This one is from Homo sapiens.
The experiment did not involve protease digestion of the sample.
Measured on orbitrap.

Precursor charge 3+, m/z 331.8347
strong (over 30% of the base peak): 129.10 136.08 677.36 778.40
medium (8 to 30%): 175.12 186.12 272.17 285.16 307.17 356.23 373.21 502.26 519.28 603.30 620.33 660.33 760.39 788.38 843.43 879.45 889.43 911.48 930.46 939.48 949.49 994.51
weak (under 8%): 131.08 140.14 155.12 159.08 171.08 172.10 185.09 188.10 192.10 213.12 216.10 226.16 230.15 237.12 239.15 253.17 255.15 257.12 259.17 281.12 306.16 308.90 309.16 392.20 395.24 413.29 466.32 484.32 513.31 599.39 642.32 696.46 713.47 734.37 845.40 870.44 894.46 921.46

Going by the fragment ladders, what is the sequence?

The 3+ precursor at m/z 331.8347 corresponds to a neutral mass of 992.482 Da.

y ladder, starting at 19.018 for water plus a proton, read from the C-terminus:
y1 175.12: +156.10 = R
y2 306.16: +131.04 = M
y4 519.28: +213.12 = a gap, perhaps G + R, or N + V
y5 620.33: +101.05 = T
y6 677.36: +57.03 = G
y7 778.40: +101.04 = T
y8 879.45: +101.05 = T
Subtracting the last y ion from MH+: 114.04 = N

Combined: NTTGT<gap 213.12>MR. These steps give only the mass of each gap.

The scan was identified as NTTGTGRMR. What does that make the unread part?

GR accounts for the 213.12 gap (calc. 213.123).
Its calculated mass is 992.482 Da, and the precursor gives 992.482.

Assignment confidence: 0.99
Fragment ions:
  677.36 y6
  778.40 y7
  502.26 y4-NH3
  175.12 y1
  660.33 y6-NH3
  620.33 y5
  879.45 y8
  519.28 y4
  603.30 y5-NH3
  760.39 y7-H2O
  306.16 y2
  188.10 a2
  216.10 b2